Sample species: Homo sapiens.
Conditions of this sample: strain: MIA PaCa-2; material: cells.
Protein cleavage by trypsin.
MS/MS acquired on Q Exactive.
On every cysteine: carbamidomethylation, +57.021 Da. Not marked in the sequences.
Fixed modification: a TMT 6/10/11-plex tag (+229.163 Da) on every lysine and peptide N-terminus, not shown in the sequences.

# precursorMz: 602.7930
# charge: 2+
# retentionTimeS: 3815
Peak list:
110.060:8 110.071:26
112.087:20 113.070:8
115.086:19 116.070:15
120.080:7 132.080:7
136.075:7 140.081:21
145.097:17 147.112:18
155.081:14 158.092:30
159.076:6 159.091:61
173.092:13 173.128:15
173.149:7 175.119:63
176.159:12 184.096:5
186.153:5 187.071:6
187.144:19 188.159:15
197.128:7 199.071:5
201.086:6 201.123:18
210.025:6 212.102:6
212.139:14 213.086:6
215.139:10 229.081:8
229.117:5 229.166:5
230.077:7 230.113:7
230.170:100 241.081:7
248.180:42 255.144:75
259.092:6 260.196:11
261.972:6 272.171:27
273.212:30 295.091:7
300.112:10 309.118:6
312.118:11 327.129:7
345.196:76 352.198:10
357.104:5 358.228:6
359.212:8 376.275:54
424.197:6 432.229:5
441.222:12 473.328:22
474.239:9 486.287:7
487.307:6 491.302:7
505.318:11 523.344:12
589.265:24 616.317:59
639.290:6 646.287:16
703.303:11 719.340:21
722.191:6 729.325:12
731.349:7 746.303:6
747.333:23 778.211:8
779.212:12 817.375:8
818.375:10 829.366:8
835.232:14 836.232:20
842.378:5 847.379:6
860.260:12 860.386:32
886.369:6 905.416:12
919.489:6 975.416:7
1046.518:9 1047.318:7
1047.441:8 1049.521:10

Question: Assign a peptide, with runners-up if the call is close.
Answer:
- N(+0.98)EDGTWPR (near certain, 99%)

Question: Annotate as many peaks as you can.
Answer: 112.09 (immonium R-NH3), 158.09 (y_1-NH3), 159.09 (immonium W), 175.12 (y_1), 230.17 (tag ion), 255.14 (y_2-NH3), 272.17 (y_2), 345.20 (b_1), 441.22 (y_3-NH3), 474.24 (b_2), 589.27 (b_3), 616.32 (y_5), 646.29 (b_4), 719.34 (a_5), 729.33 (b_5-H2O), 731.35 (y_6), 747.33 (b_5), 842.38 (y_7-H2O), 860.39 (y_7)